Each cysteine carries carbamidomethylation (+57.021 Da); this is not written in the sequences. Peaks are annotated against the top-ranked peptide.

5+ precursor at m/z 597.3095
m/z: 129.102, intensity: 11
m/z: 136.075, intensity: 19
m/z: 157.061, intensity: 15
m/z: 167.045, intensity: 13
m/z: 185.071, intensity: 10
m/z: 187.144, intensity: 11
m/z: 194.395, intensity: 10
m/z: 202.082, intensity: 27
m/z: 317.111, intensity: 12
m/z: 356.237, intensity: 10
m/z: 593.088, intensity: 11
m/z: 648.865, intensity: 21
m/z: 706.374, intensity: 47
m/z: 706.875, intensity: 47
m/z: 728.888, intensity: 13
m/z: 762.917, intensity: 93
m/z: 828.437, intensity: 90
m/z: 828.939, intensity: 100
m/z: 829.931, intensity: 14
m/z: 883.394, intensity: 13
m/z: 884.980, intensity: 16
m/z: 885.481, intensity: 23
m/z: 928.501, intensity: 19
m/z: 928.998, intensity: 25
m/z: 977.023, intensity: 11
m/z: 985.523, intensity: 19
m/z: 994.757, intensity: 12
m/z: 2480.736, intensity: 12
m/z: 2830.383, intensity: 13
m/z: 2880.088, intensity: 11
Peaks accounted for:
* 648.87 = y10^2+
* 706.37 = y11^2+
* 762.92 = y12^2+
* 828.44 = y13^2+
* 884.98 = y14^2+
* 928.50 = y15^2+
* 985.52 = y16^2+
* 202.08 = b2
* 317.11 = b3
* 129.10 = y1-H2O
* 977.02 = y16-NH3^2+
* 883.39 = b8-NH3
* 136.08 = immonium Y
* 706.88 = y11^2+ iso1
* 828.94 = y13^2+ iso1
* 885.48 = y14^2+ iso1
* 929.00 = y15^2+ iso1
Possible identities:
1. SNDVERQALNSLMLDIYRAYQRAQK 90%
Theoretical neutral mass: 2981.5141 Da
Mass error: -1.0 ppm
Share of listed intensity explained: 79%
Bonds covered: 9 of 24
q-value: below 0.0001
From protein: Calcineurin-binding protein cabin-1-like (LOC113502141, A0A7E5WF59)
Taxon: Trichoplusia ni
Observed mass: 2981.511 Da
Residues whose order the peaks leave open: S1-N2, V4-L9, I16-K25

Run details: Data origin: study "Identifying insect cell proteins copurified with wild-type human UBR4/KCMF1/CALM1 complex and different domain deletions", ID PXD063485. The sample derives from Trichoplusia ni. Digestion of the proteins employed trypsin. Run on Orbitrap Exploris 480, fragmented with HCD.